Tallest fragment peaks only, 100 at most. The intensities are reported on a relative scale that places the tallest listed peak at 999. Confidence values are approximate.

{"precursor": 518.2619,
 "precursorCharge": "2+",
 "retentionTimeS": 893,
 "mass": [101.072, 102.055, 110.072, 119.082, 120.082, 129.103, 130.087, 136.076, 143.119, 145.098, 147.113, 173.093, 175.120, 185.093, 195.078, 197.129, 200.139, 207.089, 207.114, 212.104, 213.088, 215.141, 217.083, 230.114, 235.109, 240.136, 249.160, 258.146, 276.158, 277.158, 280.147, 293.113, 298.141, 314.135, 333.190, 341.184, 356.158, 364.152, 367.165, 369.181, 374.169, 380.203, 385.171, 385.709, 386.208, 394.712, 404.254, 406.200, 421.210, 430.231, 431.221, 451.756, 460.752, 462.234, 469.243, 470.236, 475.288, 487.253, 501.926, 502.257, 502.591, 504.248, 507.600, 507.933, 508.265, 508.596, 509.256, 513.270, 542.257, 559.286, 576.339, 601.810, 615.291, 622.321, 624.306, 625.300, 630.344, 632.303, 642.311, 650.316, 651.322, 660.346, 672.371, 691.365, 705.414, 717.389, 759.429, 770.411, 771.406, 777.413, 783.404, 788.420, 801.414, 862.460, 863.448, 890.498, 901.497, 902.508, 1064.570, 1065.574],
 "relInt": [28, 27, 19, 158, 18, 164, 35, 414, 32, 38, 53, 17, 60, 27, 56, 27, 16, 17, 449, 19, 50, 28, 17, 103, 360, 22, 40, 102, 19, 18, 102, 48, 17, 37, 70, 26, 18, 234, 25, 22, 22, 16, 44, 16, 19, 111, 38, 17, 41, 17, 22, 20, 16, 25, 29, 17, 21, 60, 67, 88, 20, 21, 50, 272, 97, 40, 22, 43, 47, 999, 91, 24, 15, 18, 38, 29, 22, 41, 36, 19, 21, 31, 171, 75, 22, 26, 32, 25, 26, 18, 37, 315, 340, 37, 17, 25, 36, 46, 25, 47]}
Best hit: AYEIPEASR (0.99)
Molecular formula: C45H70N12O16
Explained intensity: 49%
Bond coverage: 6 of 8
Precursor neutral mass: 1034.509 Da
Fragment assignments: 102.06 = Imm-E | 136.08 = Imm-Y | 175.12 = y1 | 207.11 = a2 | 235.11 = b2 | 280.15 = y5 2+ | 293.11 = YE internal | 298.14 = PEA internal | 333.19 = y3 | 364.15 = b3 | 385.17 = PEAS internal | 406.20 = YEI internal | 462.23 = y4 | 509.26 = precursor-H2O 2+ | 542.26 = y5-NH3 | 559.29 = y5 | 672.37 = y6 | 783.40 = y7-H2O | 801.41 = y7
Probably mixed in: TQSGIYLPDTAKEK (3+), giving 147.11 = y1 | 230.11 = b2 | 276.16 = y2 | 374.17 = b4 | 404.25 = y3 | 475.29 = y4 | 487.25 = b5 | 576.34 = y5 | 650.32 = b6 | 691.37 = y6 | 788.42 = y7 | 901.50 = y8 | 1064.57 = y9

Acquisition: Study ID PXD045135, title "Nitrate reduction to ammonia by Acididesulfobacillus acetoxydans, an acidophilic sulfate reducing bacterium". The origin of the sample is Acididesulfobacillus acetoxydans. Sample details: strain: DSM 29876; material: cells; medium: anoxic basal medium with glycerol and yeast extract; time: mid-exponential phase; treatment: sulfate as electron acceptor (20 mM sulfate). The sample was digested using trypsin. Fragmentation: HCD; instrument: Orbitrap Exploris 480.